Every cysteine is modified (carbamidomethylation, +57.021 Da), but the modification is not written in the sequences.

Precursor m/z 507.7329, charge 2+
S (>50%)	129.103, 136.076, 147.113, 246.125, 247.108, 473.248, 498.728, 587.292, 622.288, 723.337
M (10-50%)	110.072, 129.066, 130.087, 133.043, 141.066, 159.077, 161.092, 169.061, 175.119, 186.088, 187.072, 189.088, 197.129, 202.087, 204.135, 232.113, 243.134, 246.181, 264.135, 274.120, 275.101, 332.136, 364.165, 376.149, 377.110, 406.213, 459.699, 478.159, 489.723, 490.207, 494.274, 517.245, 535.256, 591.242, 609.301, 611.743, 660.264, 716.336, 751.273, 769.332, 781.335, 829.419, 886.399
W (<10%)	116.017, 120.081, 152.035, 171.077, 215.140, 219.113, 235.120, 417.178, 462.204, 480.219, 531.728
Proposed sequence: QYTSECVK, firm, 99%
Mods: only the fixed ones | Molecular formula: C42H67N11O16S | Calculated mass: 1013.4488 Da | Matched intensity: 51% | Residues whose order the peaks leave open: none
Peak labels:
147.113,y1
246.181,y2
406.213,y3
535.256,y4
622.288,y5
723.337,y6
886.399,y7
129.103,y1-H2O
130.087,y1-NH3
517.245,y4-H2O
274.120,b2-H2O
275.101,b2-NH3
376.149,b3-NH3
462.204,b4-H2O
591.242,b5-H2O
751.273,b6-H2O
264.135,a2
498.728,prec-H2O²⁺
161.092,TS-CO internal
171.077,TS-H2O internal
189.088,TS internal
377.110,SEC internal
478.159,TSEC internal
133.043,Imm-C(cam)
136.076,Imm-Y

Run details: The sample derives from Bombyx mori. Conditions of this sample: material: whole animal; time: pupa, day 3 post-pupation; stage: pupa. The proteins had been digested by trypsin. Fragment spectra were generated by HCD and measured on Orbitrap Exploris 480.